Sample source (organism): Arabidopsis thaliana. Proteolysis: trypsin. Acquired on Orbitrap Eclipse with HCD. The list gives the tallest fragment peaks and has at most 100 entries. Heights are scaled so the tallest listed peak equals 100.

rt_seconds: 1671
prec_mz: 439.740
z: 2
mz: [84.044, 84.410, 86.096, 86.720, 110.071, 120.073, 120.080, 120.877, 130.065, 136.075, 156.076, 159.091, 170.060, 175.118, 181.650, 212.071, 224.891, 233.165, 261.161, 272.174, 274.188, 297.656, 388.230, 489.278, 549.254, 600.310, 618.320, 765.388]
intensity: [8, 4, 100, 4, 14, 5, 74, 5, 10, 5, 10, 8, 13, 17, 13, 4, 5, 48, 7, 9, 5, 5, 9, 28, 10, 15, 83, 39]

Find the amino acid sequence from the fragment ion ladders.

Precursor at m/z 439.740 and 2+, hence neutral mass 877.465 Da.

With water plus a proton (19.018) as the starting point, the y ladder from the C-terminus reads:
y1 175.118: +156.100 = R
y2 274.188: +99.070 = V
y3 388.230: +114.042 = N
y4 489.278: +101.048 = T
y5 618.320: +129.042 = E
y6 765.388: +147.068 = F
Subtracting the last y ion from MH+: 113.08 = L/I

The match is LFETNVR (calculated mass 877.466 Da). Caveat: nothing in these steps tells L from I.

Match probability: 98%
Ion assignments: y1 175.118; y2 274.188; y3 388.230; y4 489.278; y5 618.320; y6 765.388; b2 261.161; y5-H2O 600.310; a2 233.165; immonium E-H2O 84.044; immonium L/I 86.096; immonium F 120.080